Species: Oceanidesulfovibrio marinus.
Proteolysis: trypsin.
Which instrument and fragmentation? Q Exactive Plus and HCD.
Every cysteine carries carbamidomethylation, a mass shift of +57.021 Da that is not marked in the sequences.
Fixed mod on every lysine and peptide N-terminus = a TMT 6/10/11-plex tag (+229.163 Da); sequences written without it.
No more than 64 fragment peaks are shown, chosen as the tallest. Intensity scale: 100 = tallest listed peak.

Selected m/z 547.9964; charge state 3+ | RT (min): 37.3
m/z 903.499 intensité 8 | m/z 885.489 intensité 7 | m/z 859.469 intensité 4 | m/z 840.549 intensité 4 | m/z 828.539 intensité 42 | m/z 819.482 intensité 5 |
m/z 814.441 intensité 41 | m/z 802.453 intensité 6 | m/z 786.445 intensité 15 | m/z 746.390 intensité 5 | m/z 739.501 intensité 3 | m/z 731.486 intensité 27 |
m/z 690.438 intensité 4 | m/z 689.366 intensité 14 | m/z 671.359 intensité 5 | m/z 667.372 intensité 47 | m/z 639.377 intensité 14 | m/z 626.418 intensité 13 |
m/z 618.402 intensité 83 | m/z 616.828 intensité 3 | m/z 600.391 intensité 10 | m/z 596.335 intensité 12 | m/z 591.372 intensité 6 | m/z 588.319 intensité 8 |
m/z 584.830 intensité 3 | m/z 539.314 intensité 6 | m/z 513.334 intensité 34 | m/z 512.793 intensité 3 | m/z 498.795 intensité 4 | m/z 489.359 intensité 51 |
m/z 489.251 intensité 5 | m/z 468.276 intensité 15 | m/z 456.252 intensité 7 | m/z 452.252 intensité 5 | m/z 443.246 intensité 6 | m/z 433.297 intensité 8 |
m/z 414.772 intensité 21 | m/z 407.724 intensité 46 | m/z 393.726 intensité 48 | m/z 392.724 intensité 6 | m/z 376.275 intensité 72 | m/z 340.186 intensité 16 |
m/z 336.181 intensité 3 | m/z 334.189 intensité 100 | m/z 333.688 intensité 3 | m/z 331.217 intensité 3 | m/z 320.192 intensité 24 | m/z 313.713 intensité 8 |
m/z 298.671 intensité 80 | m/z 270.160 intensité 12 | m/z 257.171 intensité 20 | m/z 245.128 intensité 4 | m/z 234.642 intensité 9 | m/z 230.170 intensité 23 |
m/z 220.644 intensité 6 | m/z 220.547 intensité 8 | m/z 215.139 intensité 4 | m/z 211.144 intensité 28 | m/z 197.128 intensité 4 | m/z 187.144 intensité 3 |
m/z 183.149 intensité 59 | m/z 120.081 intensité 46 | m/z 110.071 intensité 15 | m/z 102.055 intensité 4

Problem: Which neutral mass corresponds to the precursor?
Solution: It comes to 1640.967 Da, via (m/z − 1.00728) × 3.

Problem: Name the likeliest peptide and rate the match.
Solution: THAGAFPIELK
Confidence: 99%

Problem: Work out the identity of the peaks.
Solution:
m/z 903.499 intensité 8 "unassigned" | m/z 885.489 intensité 7 "unassigned" | m/z 859.469 intensité 4 "unassigned" | m/z 840.549 intensité 4 "unassigned" | m/z 828.539 intensité 42 "y5+" | m/z 819.482 intensité 5 "unassigned" |
m/z 814.441 intensité 41 "b6+" | m/z 802.453 intensité 6 "unassigned" | m/z 786.445 intensité 15 "a6+" | m/z 746.390 intensité 5 "unassigned" | m/z 739.501 intensité 3 "unassigned" | m/z 731.486 intensité 27 "y4+" |
m/z 690.438 intensité 4 "unassigned" | m/z 689.366 intensité 14 "unassigned" | m/z 671.359 intensité 5 "unassigned" | m/z 667.372 intensité 47 "b5+" | m/z 639.377 intensité 14 "a5+" | m/z 626.418 intensité 13 "unassigned" |
m/z 618.402 intensité 83 "y3+" | m/z 616.828 intensité 3 "unassigned" | m/z 600.391 intensité 10 "y3-H2O+" | m/z 596.335 intensité 12 "b4+" | m/z 591.372 intensité 6 "unassigned" | m/z 588.319 intensité 8 "unassigned" |
m/z 584.830 intensité 3 "unassigned" | m/z 539.314 intensité 6 "b3+" | m/z 513.334 intensité 34 "unassigned" | m/z 512.793 intensité 3 "b8++" | m/z 498.795 intensité 4 "unassigned" | m/z 489.359 intensité 51 "y2+" |
m/z 489.251 intensité 5 "unassigned" | m/z 468.276 intensité 15 "b2+" | m/z 456.252 intensité 7 "b7++" | m/z 452.252 intensité 5 "unassigned" | m/z 443.246 intensité 6 "unassigned" | m/z 433.297 intensité 8 "unassigned" |
m/z 414.772 intensité 21 "y5++" | m/z 407.724 intensité 46 "b6++" | m/z 393.726 intensité 48 "unassigned" | m/z 392.724 intensité 6 "unassigned" | m/z 376.275 intensité 72 "y1+" | m/z 340.186 intensité 16 "int(PIE)" |
m/z 336.181 intensité 3 "unassigned" | m/z 334.189 intensité 100 "b5++" | m/z 333.688 intensité 3 "unassigned" | m/z 331.217 intensité 3 "b1+" | m/z 320.192 intensité 24 "unassigned" | m/z 313.713 intensité 8 "unassigned" |
m/z 298.671 intensité 80 "b4++" | m/z 270.160 intensité 12 "b3++" | m/z 257.171 intensité 20 "unassigned" | m/z 245.128 intensité 4 "int(FP)" | m/z 234.642 intensité 9 "b2++" | m/z 230.170 intensité 23 "intact tag" |
m/z 220.644 intensité 6 "unassigned" | m/z 220.547 intensité 8 "unassigned" | m/z 215.139 intensité 4 "unassigned" | m/z 211.144 intensité 28 "int(PI)" | m/z 197.128 intensité 4 "unassigned" | m/z 187.144 intensité 3 "unassigned" |
m/z 183.149 intensité 59 "int(PI-CO)" | m/z 120.081 intensité 46 "imm F" | m/z 110.071 intensité 15 "imm H" | m/z 102.055 intensité 4 "imm E"